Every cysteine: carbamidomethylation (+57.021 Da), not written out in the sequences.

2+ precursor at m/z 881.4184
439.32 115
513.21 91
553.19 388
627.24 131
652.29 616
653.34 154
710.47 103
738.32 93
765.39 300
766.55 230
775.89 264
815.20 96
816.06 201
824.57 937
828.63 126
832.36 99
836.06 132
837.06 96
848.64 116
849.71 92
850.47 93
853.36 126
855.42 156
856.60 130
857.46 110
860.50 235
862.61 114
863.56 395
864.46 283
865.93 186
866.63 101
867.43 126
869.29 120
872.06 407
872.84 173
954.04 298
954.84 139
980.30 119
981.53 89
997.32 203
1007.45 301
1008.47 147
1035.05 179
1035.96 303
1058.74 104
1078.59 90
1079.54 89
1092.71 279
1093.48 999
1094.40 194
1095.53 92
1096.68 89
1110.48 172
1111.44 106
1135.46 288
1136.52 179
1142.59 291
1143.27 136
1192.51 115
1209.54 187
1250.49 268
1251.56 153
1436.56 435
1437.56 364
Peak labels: 824.57 -> y15^2; 652.29 -> y5; 1436.56 -> y13; 872.06 -> precursor-18^2; 553.19 -> y4; 1437.56 -> y13 M+1; 1007.45 -> y8; 765.39 -> y6; 1135.46 -> y10; 1250.49 -> y11; 775.89 -> y14^2; 997.32 -> b10; 1209.54 -> b12; 1136.52 -> y10 M+1; 1110.48 -> b11; 653.34 -> y5 M+1; 1251.56 -> y11 M+1; 1008.47 -> y8 M+1; 627.24 -> b6; 980.30 -> b10-17; 1192.51 -> b12-17; 1111.44 -> b11 M+1; 1078.59 -> y9
Best match: NPNGEDGAELIVNYEK, probability 0.99
Modifications: none
Elemental formula: C75H116N20O29
Precursor mass error: +0.3 ppm
Share of listed intensity explained: 47%
Backbone bonds with an ion: 10 of 15
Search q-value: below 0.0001
Measured neutral mass: 1760.822 Da

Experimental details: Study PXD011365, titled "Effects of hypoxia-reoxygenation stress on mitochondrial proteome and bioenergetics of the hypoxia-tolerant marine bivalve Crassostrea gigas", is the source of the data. Sample source (organism): Magallana gigas. Experimental condition: material: gill mitochondria; extract: phosphoprotein-enriched mitochondrial proteins. Cleaved with trypsin. MS2 resolution: low (0.5 m/z tolerance).